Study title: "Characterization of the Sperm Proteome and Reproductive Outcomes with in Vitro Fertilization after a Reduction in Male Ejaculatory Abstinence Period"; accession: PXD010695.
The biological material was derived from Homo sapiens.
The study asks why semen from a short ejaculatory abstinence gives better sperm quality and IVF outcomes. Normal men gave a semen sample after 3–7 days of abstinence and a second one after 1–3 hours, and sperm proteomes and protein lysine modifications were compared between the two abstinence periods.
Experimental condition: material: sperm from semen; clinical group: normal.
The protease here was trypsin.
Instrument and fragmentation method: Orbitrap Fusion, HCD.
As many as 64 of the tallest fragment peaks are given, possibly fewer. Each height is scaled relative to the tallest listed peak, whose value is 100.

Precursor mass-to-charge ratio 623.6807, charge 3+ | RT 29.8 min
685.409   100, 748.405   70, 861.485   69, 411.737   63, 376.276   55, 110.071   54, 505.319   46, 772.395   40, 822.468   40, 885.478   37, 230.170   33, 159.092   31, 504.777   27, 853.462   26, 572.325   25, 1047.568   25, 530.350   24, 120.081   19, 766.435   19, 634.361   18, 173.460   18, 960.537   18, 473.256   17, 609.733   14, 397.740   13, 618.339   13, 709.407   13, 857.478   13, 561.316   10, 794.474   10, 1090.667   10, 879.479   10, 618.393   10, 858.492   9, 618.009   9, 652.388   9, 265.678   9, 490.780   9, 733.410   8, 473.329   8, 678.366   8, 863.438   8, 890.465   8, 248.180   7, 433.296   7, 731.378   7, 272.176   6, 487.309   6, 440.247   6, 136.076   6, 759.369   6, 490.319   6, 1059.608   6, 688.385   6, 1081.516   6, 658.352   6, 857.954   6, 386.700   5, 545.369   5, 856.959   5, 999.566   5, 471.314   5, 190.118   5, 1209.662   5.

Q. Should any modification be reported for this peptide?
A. Affirmative: a TMT 6/10/11-plex tag on the N-terminus and a TMT 6/10/11-plex tag on K11.

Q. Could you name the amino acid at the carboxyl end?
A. K = lysine.

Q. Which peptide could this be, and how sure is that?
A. [TMT6plex]-QDVLHWLNEEK[TMT6plex] (confidence 99%)

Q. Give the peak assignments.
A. 110.071 imm. H | 159.092 imm. W | 230.170 intact tag | 376.276 y1 | 411.737 b5++ | 473.256 b2 | 487.309 y2-H2O | 504.777 b6++ | 505.319 y2 | 561.316 b7++ | 572.325 b3 | 618.009 prec-NH3+++ | 618.339 b8++ | 634.361 y3 | 685.409 b4 | 731.378 y4-NH3 | 748.405 y4 | 794.474 a5 | 822.468 b5 | 861.485 y5 | 1047.568 y6

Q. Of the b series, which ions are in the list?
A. b2, b3, b4, b5, b6, b7 and b8.

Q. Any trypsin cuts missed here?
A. The peptide contains none.

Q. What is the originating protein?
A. Serine/threonine-protein phosphatase 6 regulatory subunit 2 (PPP6R2, O75170), residues 180 to 190.

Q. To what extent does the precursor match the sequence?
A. Compared with the calculated m/z (623.6805), the error amounts to +0.3 ppm.